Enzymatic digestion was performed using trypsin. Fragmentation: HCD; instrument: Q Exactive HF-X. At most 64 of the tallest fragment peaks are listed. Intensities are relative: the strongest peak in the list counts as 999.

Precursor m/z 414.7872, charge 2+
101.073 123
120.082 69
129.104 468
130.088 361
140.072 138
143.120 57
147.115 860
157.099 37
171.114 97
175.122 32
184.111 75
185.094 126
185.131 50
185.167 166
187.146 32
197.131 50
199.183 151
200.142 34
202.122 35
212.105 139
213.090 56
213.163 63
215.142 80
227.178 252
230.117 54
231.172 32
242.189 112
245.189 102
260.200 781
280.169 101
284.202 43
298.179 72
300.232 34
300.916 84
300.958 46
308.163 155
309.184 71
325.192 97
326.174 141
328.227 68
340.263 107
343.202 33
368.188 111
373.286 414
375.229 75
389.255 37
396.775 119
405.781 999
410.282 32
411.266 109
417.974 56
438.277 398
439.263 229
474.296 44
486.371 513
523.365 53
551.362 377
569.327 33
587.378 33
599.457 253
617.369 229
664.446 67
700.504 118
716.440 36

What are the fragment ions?
- y1, 147.115
- y2, 260.200
- y3, 373.286
- y4, 486.371
- y5, 599.457
- y5++, 300.232
- y6, 700.504
- b2, 230.117
- b3, 343.202
- y1-H2O, 129.104
- y1-NH3, 130.088
- y2-H2O, 242.189
- b2-H2O, 212.105
- b2-NH3, 213.090
- b3-H2O, 325.192
- b3-NH3, 326.174
- b4-H2O, 438.277
- b4-NH3, 439.263
- b5-H2O, 551.362
- b6-H2O, 664.446
- a1, 101.073
- a2, 202.122
- p-H2O++, 405.781
- internal TI-CO, 187.146
- internal TI-H2O, 197.131
- internal IL-CO, 199.183
- internal TI, 215.142
- internal IL, 227.178
- internal TIL, 328.227
- internal ILI, 340.263

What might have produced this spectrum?
QTILILK (prob. 99%)

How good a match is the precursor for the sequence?
The computed m/z is 414.7813; the error is therefore +14.2 ppm.

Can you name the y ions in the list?
y1, y2, y3, y4, y5 and y6.

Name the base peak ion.
You are looking at p-H2O++ at m/z 405.781, which corresponds to the whole peptide after loss of water.